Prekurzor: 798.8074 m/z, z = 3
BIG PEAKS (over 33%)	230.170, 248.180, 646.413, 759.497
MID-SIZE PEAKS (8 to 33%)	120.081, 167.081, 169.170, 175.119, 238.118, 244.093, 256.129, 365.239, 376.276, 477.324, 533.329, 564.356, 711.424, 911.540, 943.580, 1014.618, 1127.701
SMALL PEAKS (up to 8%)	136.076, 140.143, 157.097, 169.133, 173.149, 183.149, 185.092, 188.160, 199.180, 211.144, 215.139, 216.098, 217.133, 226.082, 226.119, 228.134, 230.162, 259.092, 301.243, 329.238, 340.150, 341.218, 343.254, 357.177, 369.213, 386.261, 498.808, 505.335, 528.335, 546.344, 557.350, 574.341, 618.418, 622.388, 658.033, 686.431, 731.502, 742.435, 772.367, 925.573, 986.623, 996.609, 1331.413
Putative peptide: (tmt)-VGFLLPSAIINEISFSTK(tmt) (99%)
Modified residues: a TMT 6/10/11-plex tag on the N-terminus and a TMT 6/10/11-plex tag on K18; Precursor error: +1.2 ppm; Backbone bonds with an ion: 13 of 17; Measured neutral mass: 2393.400 Da
Peak assignments: 120.081: Imm-F, 157.097: internal PS-CO, 167.081: internal PS-H2O, 183.149: internal LP-CO, 185.092: internal PS, 211.144: internal LP, 216.098: internal NE-CO, 226.082: internal NE-H2O, 228.134: internal IN, 230.162: y2-H2O^2, 230.170: whole tag, 238.118: internal PSA-H2O, 244.093: internal NE, 256.129: internal PSA, 301.243: a1, 329.238: b1, 341.218: internal IIN, 357.177: internal INE, 369.213: internal LPSA, 376.276: y1, 386.261: b2, 477.324: y2, 505.335: a3, 533.329: b3, 546.344: y3-H2O, 564.356: y3, 618.418: a4, 646.413: b4, 711.424: y4, 731.502: a5, 759.497: b5, 911.540: y6, 925.573: b7-H2O, 943.580: b7, 986.623: a8, 996.609: b8-H2O, 1014.618: b8, 1127.701: b9

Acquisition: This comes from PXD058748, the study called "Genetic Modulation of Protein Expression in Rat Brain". The sample originates from Rattus norvegicus. Recorded for this sample: material: whole brain. Proteins were cut into peptides with trypsin. Acquisition details: instrument Orbitrap Fusion, fragmentation HCD.